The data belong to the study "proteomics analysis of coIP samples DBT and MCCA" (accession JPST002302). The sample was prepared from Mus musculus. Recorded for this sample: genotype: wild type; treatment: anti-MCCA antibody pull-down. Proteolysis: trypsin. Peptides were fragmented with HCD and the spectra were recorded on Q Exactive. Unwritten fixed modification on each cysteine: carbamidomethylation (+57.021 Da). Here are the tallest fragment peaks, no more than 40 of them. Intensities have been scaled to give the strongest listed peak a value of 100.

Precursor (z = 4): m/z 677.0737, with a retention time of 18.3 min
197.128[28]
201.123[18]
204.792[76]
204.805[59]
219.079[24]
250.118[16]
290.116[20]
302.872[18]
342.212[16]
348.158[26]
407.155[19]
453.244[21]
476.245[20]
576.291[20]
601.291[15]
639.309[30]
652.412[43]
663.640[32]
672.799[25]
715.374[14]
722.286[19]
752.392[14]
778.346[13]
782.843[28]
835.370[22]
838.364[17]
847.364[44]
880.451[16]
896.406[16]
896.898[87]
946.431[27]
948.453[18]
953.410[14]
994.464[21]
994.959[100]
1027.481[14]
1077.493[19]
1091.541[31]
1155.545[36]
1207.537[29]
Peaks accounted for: 576.291 = y4, 778.346 = y6 +SD, 1207.537 = y10, 672.799 = y11^2 +H, 782.843 = y13^2 +GY, 847.364 = y14^2 +E, 896.898 = y15^2 +V, 946.431 = y16^2 +V, 994.959 = y17^2 +P, 663.640 = y17^3, 201.123 = b2 +SI, 348.158 = b3 +M(ox), 838.364 = y14-H2O^2, 197.128 = internal-VP, 219.079 = internal-M(ox)A, 290.116 = internal-M(ox)AA
Sequence: SIM(ox)AAAGVPVVEGYHGKDQ(deam)SDQCLR
Match probability: 0.85
Other possibilities: something else (0.15)
Mods: oxidation on M3 and deamidation on Q19
Mass error: +2.7 ppm
Share of listed intensity explained: 48%
Backbone bonds with an ion: 11 of 24
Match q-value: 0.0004
Taxon: Mus musculus
Neutral mass: 2704.266 Da